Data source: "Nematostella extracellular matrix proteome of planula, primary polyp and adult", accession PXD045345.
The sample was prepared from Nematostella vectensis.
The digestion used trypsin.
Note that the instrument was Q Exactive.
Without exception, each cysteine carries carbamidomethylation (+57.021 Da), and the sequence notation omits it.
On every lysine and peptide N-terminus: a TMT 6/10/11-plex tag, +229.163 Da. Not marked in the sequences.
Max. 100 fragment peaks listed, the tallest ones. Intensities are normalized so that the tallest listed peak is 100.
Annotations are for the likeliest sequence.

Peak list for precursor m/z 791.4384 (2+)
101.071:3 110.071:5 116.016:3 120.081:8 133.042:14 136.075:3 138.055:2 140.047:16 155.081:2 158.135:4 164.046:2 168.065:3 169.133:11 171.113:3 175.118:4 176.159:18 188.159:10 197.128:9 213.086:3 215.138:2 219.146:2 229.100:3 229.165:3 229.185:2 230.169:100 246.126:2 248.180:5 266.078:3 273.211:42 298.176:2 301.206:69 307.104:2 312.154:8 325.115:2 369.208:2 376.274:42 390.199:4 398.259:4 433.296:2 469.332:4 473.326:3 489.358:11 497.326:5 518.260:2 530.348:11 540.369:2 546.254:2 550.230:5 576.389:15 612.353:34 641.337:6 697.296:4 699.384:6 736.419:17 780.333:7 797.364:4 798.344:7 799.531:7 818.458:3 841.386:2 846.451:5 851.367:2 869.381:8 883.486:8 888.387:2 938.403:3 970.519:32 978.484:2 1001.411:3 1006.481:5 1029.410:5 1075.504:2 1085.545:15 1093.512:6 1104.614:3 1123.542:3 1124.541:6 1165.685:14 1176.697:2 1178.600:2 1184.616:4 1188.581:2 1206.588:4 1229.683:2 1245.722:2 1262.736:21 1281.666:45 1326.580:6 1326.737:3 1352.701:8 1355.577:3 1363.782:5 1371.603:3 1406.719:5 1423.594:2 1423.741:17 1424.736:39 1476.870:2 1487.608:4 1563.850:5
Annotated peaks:
ion	m/z
y1 +K	376.27
y2 +I	489.36
y3 +S	576.39
y4 +C	736.42
y5 +F	883.49
y6 +S	970.52
y7 +D	1085.55
y8 +V	1184.62
y9 +P	1281.67
y9^2	641.34
b1 +A	301.21
b2 +P	398.26
b3 +V	497.33
b4 +D	612.35
b5 +S	699.38
b6 +F	846.45
b7 +C	1006.48
b8 +S	1093.51
b9 +I	1206.59
b8-H2O	1075.50
b9-H2O	1188.58
a1	273.21
a3	469.33
a6	818.46
a7	978.48
a9	1178.60
internal PV-CO	169.13
internal PV	197.13
internal PVD	312.15
internal PVDSF	546.25
F immonium	120.08
C(cam) immonium	133.04
tag ion	230.17
Call: APVDSFCSIK - almost certain
Formula: C65[13C]8H118N14[15N]2O20S | Explained intensity: 61% | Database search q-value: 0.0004 | Order not fixed by the main ion series: none